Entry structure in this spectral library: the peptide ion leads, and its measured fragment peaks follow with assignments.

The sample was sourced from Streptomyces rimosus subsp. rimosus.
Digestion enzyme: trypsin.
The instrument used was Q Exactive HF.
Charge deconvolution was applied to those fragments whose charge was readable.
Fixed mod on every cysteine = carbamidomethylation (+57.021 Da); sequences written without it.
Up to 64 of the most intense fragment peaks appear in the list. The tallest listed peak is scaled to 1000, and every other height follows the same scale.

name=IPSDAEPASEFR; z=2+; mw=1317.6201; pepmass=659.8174
m/z RelativeIntensity Annotation
102.056 42 Imm-E
110.072 38
120.081 33 Imm-F
129.103 56
136.077 23
141.103 22 int PA-CO
147.113 62
157.098 84 int PS-CO
158.093 79 y1-NH3
169.098 34 int PA
175.120 156 y1
183.150 97 a2
185.093 107 int PS
186.088 52
201.088 28 int AE
201.124 60
211.145 73 b2
253.094 62
260.198 78
274.104 31 int SDA
282.109 45 int PSD-H2O
296.197 58
300.120 207 int PSD
310.116 30
314.209 22
322.188 128 y2
343.162 33
347.230 121
365.219 41
371.157 150 int PSDA
383.230 133
401.241 83
411.155 27
439.159 57
460.315 67
463.227 33
472.207 75
482.189 34
486.332 21
496.315 25
500.200 193 int PSDAE
538.265 31 y4
547.349 52
560.281 146
609.300 33 y5
613.280 33 b6
618.309 47
642.426 42
689.325 48 y6-NH3
706.354 1000 y6
717.377 36
760.362 48
817.381 29 y7-H2O
835.396 192 y7
906.433 248 y8
1021.462 212 y9
1090.475 30 y10-H2O
1108.494 503 y10
1118.475 36
1132.553 28
1187.531 34 y11-H2O
1205.547 511 y11
1266.627 23
1705.788 33
Confidence in the match: very high, 99%

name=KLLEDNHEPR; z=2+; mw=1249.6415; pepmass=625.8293
m/z RelativeIntensity Annotation
101.108 40 a1
106.042 12
110.072 153 Imm-H
112.087 39 Imm-R-NH3
129.103 354
147.113 18
157.108 25 y1-H2O
158.093 18 y1-NH3
167.093 14
175.120 185 y1
191.094 42
195.089 29
197.165 81
199.182 20
204.135 18
209.105 19
214.191 26 a2
215.140 25
223.157 44
224.177 20 b2-H2O
225.161 12 b2-NH3
239.115 109
242.187 29 b2
251.151 50
255.147 14 y2-NH3
272.172 327 y2
288.119 29
312.181 26
322.152 21
337.261 25 b3-H2O
340.163 27
341.195 57
348.166 16
350.220 14
355.272 26 b3
359.156 22
366.180 34
383.206 30 y3-H2O
394.268 29
401.217 37 y3
413.237 22
422.261 25
448.697 13 y7++
479.274 32
538.276 37 y4
595.813 18
607.364 52
652.317 132 y5
738.310 12
750.325 12 y6-NH3
767.345 120 y6
793.402 122
896.389 181 y7
934.471 13
957.489 13
979.489 48 b8
1009.475 481 y8
1076.532 35 b9
1094.563 22
1122.557 61 y9
1122.565 144
1215.596 35
1233.627 246
1250.653 1000 parent
Confidence in the match: very high, 99%

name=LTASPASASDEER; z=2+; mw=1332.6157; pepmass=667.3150
m/z RelativeIntensity Annotation
101.071 12
110.072 27
112.087 16 Imm-R-NH3
129.103 43
131.081 14 int AS-CO
136.076 30
141.103 42 int PA-CO
142.123 45
147.113 14
152.107 26
156.077 22
157.097 13 int SP-CO
157.109 16 y1-H2O
159.077 56 int AS
169.098 59 int PA
169.134 18
173.092 28 int TA
175.119 121 y1
185.093 21 int SP
187.144 132 a2
189.087 18
197.129 174 b2-H2O
215.139 152 b2
217.082 17
238.119 18 int ASP-H2O
242.114 34 int TAS-H2O
256.130 39 int ASP
260.124 46 int TAS
268.166 175 b3-H2O
286.177 23 b3
301.187 34
304.162 60 y2
310.174 18
327.166 14 int ASPA
328.188 23
345.216 19 a4
355.198 48 b4-H2O
359.029 30
373.210 37 b4
414.207 24
433.206 62 y3
551.245 13 y11-H2O++
554.334 22
635.265 69 y5
637.333 12
649.414 22
689.309 31
706.301 83 y6
793.333 212 y7
864.371 152 y8
920.446 13
943.418 34 y9-H2O
943.425 20
944.398 20 y9-NH3
961.424 1000 y9
1030.445 23 y10-H2O
1030.463 17 b11
1048.457 206 y10
1101.481 16 y11-H2O
1119.493 207 y11
1159.535 25
1220.548 17 y12
1316.622 120
1334.654 302
Confidence in the match: very high, 99%